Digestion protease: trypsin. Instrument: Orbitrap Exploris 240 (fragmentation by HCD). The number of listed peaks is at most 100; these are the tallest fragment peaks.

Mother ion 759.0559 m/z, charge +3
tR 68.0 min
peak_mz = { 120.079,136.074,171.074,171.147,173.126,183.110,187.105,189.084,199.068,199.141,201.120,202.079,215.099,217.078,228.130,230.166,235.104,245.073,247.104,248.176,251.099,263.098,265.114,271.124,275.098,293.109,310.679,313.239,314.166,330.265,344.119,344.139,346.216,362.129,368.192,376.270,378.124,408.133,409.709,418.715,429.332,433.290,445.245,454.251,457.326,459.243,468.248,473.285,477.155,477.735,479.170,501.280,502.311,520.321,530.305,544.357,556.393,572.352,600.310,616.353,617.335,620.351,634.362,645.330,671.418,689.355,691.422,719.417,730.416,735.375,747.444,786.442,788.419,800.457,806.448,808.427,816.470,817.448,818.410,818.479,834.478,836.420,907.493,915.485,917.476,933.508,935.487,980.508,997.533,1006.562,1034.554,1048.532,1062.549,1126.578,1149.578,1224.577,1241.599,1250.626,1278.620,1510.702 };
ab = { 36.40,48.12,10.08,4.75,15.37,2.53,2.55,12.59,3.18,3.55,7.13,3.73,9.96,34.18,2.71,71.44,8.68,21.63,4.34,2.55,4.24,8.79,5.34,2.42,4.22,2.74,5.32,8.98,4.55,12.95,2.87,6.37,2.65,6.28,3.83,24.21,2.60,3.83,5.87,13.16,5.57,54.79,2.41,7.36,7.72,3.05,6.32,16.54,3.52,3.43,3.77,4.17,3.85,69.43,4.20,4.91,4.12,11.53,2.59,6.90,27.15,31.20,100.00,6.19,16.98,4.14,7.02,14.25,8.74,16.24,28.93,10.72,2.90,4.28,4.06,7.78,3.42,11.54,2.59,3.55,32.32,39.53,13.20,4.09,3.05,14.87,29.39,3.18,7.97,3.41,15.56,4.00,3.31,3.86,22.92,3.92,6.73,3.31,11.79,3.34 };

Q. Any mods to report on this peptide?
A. Yes. Modification(s): a TMT 6/10/11-plex tag on K5 and a TMT 6/10/11-plex tag on K16.

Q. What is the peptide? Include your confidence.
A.
* TDFDK[TMT6plex]VVDEYSLNSGK[TMT6plex] | very strong, 99%

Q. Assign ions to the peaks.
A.
120.079 → immonium F
136.074 → immonium Y
171.147 → internal VV-CO
173.126 → internal SL-CO
183.110 → internal SL-H2O
187.105 → internal VD-CO
189.084 → a2+
199.068 → b2-H2O+
199.141 → internal VV
201.120 → internal SL
202.079 → internal NS
215.099 → internal VD
217.078 → b2+
228.130 → internal LN
230.166 → intact tag
235.104 → internal DF-CO
245.073 → internal DE
251.099 → internal YS
263.098 → internal DF
265.114 → internal EY-CO
275.098 → internal EY-H2O
293.109 → internal EY
314.166 → internal VVD
344.139 → internal VDE
376.270 → y1+
378.124 → internal DFD
408.133 → internal DEY
409.709 → b5-H2O++
418.715 → b5++
429.332 → internal K[TMT6plex]V-CO
433.290 → y2+
457.326 → internal K[TMT6plex]V
459.243 → b6-H2O++
468.248 → b6++
473.285 → internal DK[TMT6plex]
479.170 → b4+
502.311 → y3-H2O+
520.321 → y3+
556.393 → internal K[TMT6plex]VV
572.352 → internal DK[TMT6plex]V
616.353 → y4-H2O+
617.335 → y4-NH3+
620.351 → internal FDK[TMT6plex]
634.362 → y4+
671.418 → internal DK[TMT6plex]VV
719.417 → internal FDK[TMT6plex]V
730.416 → y5-NH3+
735.375 → internal DFDK[TMT6plex]
747.444 → y5+
808.427 → a5+
816.470 → y6-H2O+
817.448 → y6-NH3+
818.410 → b5-H2O+
834.478 → y6+
836.420 → b5+
907.493 → a6+
917.476 → b6-H2O+
935.487 → b6+
980.508 → y7-NH3+
997.533 → y7+
1006.562 → a7+
1034.554 → b7+
1126.578 → y8+
1149.578 → b8+
1224.577 → y9-NH3+
1241.599 → y9+
1250.626 → a9+
1278.620 → b9+
1510.702 → b11-H2O+

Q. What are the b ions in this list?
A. b2, b4, b5, b6, b7, b8 and b9.

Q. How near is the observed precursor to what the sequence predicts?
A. Calculated m/z 759.0668 implies an error of -14.3 ppm.

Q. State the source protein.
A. Hexokinase-1 (Hk1, P17710), residues 779 to 794.